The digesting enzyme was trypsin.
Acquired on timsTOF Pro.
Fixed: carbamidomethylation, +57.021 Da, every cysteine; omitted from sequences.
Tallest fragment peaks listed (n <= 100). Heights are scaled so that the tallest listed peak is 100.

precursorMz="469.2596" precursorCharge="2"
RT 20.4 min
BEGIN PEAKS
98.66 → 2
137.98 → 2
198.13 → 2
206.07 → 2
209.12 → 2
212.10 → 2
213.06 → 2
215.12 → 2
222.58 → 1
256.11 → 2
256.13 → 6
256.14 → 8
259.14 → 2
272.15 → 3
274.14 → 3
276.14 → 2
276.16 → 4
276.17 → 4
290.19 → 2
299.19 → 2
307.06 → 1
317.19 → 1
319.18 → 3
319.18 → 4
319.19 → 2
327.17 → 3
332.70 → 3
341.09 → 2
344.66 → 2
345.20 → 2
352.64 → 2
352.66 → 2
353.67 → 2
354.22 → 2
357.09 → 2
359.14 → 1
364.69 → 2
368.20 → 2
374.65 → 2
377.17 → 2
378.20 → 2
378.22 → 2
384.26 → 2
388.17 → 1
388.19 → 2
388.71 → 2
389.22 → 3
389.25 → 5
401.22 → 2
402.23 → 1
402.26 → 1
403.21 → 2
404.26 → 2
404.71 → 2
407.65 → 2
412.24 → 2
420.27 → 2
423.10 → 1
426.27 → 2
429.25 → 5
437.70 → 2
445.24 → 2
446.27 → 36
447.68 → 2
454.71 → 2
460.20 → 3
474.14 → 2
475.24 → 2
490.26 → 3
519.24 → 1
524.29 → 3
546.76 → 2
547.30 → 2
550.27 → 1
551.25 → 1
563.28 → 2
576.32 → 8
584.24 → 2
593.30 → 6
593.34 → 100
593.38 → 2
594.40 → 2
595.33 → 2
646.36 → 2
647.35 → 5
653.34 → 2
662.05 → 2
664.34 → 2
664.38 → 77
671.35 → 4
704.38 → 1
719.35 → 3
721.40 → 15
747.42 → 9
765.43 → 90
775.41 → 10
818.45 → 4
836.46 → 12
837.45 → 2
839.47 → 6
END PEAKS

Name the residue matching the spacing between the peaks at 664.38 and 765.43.
The residue matching the gap of 101.05 is threonine (T), residue mass 101.05.

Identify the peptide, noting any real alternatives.
TATAFGITR
Match probability: 99%

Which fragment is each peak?
256.13 [b(3)-H2O], 259.14 [y(2)-NH3], 274.14 [b(3)], 276.14 [int(AFG)], 276.17 [y(2)], 327.17 [b(4)-H2O], 332.70 [y(6)^2], 389.22 [int(AFGI)], 389.25 [y(3)], 429.25 [y(4)-NH3], 446.27 [y(4)], 576.32 [y(5)-NH3], 593.34 [y(5)], 647.35 [y(6)-NH3], 664.38 [y(6)], 747.42 [y(7)-H2O], 765.43 [y(7)], 818.45 [y(8)-H2O], 836.46 [y(8)]

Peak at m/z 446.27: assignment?
At m/z 446.27: y(4), corresponding to the last 4 residues (GITR), charge 1+.

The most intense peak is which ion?
The signal at m/z 593.34 corresponds to y(5), namely the last 5 residues (FGITR), charge 1+.